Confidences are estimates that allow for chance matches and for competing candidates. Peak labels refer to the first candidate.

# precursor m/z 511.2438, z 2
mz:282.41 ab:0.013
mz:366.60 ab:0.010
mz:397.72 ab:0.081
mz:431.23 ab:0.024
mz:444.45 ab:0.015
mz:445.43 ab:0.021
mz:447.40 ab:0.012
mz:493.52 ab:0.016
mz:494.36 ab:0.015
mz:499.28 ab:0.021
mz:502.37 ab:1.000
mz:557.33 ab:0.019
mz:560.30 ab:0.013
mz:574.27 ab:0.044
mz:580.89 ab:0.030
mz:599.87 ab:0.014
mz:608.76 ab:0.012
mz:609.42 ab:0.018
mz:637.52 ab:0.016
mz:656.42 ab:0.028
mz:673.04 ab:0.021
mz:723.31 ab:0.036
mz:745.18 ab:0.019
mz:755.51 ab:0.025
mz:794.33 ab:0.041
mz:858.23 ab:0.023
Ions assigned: {"445.43": "y4", "574.27": "y5", "723.31": "y6", "794.33": "y7", "397.72": "y7^2+", "431.23": "b4-NH3", "673.04": "b6-H2O", "858.23": "b8-NH3", "502.37": "parent-H2O^2+"}
Best match: QVAC[Methylthio]ENALK (confidence 0.99)
Modifications: methylthio (MMTS) blocking on C4 | Precursor error: -0.2 ppm | Intensity explained: 81% | Cleavages seen: 4 of 8 | Source protein: DRBM domain-containing protein (BEMITA_LOCUS1306, A0A9P0A0V4) | Organism: Bemisia tabaci | Precursor neutral mass: 1020.473 Da

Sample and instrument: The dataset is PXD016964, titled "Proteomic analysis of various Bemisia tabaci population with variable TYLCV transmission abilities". Organism of origin: Bemisia tabaci. Conditions of this sample: material: whole adult insects; medium: cotton seedlings. Protein digestion was performed with trypsin. Acquired on LTQ Orbitrap Velos. Fragment tolerance: 0.5 m/z.